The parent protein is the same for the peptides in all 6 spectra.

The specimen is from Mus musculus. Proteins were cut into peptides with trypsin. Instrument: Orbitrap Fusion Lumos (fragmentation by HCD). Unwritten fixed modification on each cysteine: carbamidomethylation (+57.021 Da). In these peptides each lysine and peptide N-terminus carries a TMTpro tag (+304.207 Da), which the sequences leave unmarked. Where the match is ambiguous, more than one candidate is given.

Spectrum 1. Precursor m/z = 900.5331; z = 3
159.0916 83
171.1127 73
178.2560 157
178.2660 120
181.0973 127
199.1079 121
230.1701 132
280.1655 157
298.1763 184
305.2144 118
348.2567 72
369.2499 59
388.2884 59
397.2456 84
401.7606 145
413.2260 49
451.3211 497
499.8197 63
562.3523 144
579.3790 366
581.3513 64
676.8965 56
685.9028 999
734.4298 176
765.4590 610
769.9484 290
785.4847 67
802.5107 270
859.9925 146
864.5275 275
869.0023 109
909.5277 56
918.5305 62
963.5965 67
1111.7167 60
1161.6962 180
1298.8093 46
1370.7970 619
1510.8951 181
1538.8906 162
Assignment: LRLDVPISGDPAPTVVWQK 0.99
Marked peaks: 451.3211 is y1 +K | 579.3790 is y2 +Q | 765.4590 is y3 +W | 864.5275 is y4 +V | 963.5965 is y5 +V | 1161.6962 is y7 +PT | 581.3513 is y7++ | 802.5107 is b4 | 401.7606 is b4++ | 499.8197 is b6++ +VP | 1111.7167 is b7 +I | 1370.7970 is b10 +SGD | 685.9028 is b10++ | 734.4298 is b11++ +P | 1538.8906 is b12 +A | 769.9484 is b12++ | 869.0023 is b14++ +PT | 918.5305 is b15++ +V | 562.3523 is y2-NH3 | 785.4847 is b4-NH3 | 676.8965 is b10-H2O++ | 859.9925 is b14-H2O++ | 909.5277 is b15-H2O++ | 1510.8951 is a12 | 171.1127 is internal-PT-CO | 181.0973 is internal-PT-H2O | 199.1079 is internal-PT | 280.1655 is internal-PIS-H2O | 298.1763 is internal-PIS | 397.2456 is internal-VPIS | 159.0916 is imm W | 305.2144 is whole tag

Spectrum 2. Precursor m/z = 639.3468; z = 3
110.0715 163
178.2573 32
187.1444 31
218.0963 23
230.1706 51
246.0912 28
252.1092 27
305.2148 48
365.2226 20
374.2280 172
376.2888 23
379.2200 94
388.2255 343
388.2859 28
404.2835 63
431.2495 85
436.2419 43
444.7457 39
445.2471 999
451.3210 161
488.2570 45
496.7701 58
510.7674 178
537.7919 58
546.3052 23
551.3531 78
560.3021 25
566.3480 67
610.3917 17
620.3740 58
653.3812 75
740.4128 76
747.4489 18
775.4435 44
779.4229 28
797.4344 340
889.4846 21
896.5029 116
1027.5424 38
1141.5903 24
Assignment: VFSHNMVGSSDK 0.99
Marked peaks: 451.3210 is y1 +K | 566.3480 is y2 +D | 653.3812 is y3 +S | 740.4128 is y4 +S | 797.4344 is y5 +G | 896.5029 is y6 +V | 1027.5424 is y7 +M | 1141.5903 is y8 +N | 404.2835 is b1 +V | 551.3531 is b2 +F | 775.4435 is b4 +SH | 388.2255 is b4++ | 889.4846 is b5 +N | 445.2471 is b5++ | 510.7674 is b6++ +M | 560.3021 is b7++ +V | 779.4229 is y5-H2O | 620.3740 is b3-H2O | 379.2200 is b4-H2O++ | 436.2419 is b5-H2O++ | 376.2888 is a1 | 610.3917 is a3 | 747.4489 is a4 | 218.0963 is internal-NM-CO | 246.0912 is internal-NM | 252.1092 is internal-HN | 110.0715 is imm H | 305.2148 is whole tag

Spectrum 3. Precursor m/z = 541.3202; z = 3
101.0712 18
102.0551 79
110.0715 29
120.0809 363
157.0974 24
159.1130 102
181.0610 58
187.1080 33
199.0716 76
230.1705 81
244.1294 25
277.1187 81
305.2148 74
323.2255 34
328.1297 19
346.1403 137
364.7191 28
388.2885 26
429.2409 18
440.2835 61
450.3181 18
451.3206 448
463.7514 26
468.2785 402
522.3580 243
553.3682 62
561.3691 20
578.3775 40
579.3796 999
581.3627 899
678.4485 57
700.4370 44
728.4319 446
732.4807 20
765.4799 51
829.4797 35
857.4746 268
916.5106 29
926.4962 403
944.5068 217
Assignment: YIFESVGAK 0.99
Marked peaks: 451.3206 is y1 +K | 522.3580 is y2 +A | 579.3796 is y3 +G | 678.4485 is y4 +V | 765.4799 is y5 +S | 468.2785 is b1 +Y | 581.3627 is b2 +I | 728.4319 is b3 +F | 857.4746 is b4 +E | 944.5068 is b5 +S | 561.3691 is y3-H2O | 926.4962 is b5-H2O | 440.2835 is a1 | 553.3682 is a2 | 700.4370 is a3 | 829.4797 is a4 | 916.5106 is a5 | 157.0974 is internal-VG | 159.1130 is internal-SV-CO | 187.1080 is internal-SV | 244.1294 is internal-SVG | 277.1187 is internal-FE | 102.0551 is imm E | 120.0809 is imm F | 305.2148 is whole tag

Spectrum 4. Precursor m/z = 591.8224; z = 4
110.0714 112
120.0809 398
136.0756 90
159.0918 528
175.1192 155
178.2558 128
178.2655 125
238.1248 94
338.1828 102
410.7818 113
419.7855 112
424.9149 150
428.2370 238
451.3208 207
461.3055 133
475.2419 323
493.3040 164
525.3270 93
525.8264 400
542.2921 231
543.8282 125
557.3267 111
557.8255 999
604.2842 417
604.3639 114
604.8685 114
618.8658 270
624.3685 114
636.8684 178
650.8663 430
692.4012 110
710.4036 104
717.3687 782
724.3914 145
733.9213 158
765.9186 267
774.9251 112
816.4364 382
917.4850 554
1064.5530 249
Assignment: KTM(ox)EWFTVLEHYR 0.99
Marked peaks: 175.1192 is y1 +R | 338.1828 is y2 +Y | 475.2419 is y3 +H | 238.1248 is y3++ | 604.2842 is y4 +E | 717.3687 is y5 +L | 816.4364 is y6 +V | 917.4850 is y7 +T | 1064.5530 is y8 +F | 419.7855 is b2++ +KT | 493.3040 is b3++ +M(ox) | 557.8255 is b4++ +E | 650.8663 is b5++ +W | 774.9251 is b7++ +FT | 410.7818 is b2-H2O++ | 765.9186 is b7-H2O++ | 110.0714 is imm H | 120.0809 is imm F | 136.0756 is imm Y | 159.0918 is imm W

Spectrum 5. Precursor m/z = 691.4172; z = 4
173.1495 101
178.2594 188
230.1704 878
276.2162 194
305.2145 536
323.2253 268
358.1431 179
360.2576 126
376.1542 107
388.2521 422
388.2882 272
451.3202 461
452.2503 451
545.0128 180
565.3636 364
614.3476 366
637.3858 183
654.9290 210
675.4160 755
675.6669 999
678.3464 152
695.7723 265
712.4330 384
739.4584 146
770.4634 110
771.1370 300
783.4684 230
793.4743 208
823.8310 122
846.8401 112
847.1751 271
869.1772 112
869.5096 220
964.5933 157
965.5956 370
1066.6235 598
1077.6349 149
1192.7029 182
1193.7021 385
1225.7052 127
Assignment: M(ox)PEPGKKPVSAFNK 0.99
Marked peaks: 451.3202 is y1 +K | 565.3636 is y2 +N | 712.4330 is y3 +F | 783.4684 is y4 +A | 1066.6235 is y7 +PVS | 695.7723 is y11+++ | 771.1370 is y13+++ +PE | 452.2503 is b1 +M(ox) | 678.3464 is b3 +PE | 614.3476 is b3-CH4SO | 675.4160 is precursor-CH4SO++++ | 305.2145 is whole tag | 675.6669 is precursor-CH4SO++++ 13C

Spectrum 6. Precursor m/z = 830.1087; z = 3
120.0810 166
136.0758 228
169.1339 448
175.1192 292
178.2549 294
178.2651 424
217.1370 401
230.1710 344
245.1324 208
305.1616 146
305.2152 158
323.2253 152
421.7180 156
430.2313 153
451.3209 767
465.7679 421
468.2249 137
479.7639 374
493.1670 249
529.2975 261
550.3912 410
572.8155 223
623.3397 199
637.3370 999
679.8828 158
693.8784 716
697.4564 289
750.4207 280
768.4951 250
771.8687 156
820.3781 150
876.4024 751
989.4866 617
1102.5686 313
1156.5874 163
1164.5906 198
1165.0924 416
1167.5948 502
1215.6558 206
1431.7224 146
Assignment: RTHCVVSELIIGNGYYFR 0.99
Marked peaks: 175.1192 is y1 +R | 876.4024 is y7 | 989.4866 is y8 +I | 1102.5686 is y9 +I | 1215.6558 is y10 +L | 1431.7224 is y12 +SE | 430.2313 is b4++ | 479.7639 is b5++ +V | 529.2975 is b6++ +V | 572.8155 is b7++ +S | 637.3370 is b8++ +E | 693.8784 is b9++ +L | 750.4207 is b10++ +I | 305.1616 is y2-NH3 | 468.2249 is y3-NH3 | 421.7180 is b4-NH3++ | 120.0810 is imm F | 136.0758 is imm Y | 305.2152 is whole tag

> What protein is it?
Myosin-binding protein C, cardiac-type (Mybpc3, O70468).

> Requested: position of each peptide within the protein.
MPEPGKKPVSAFNK (1-14), YIFESVGAK (406-414), LRLDVPISGDPAPTVVWQK (663-681), KTMEWFTVLEHYR (1104-1116), RTHCVVSELIIGNGYYFR (1117-1134), VFSHNMVGSSDK (1135-1146).

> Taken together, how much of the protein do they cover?
The covered part amounts to 85 of 1270 residues (7%).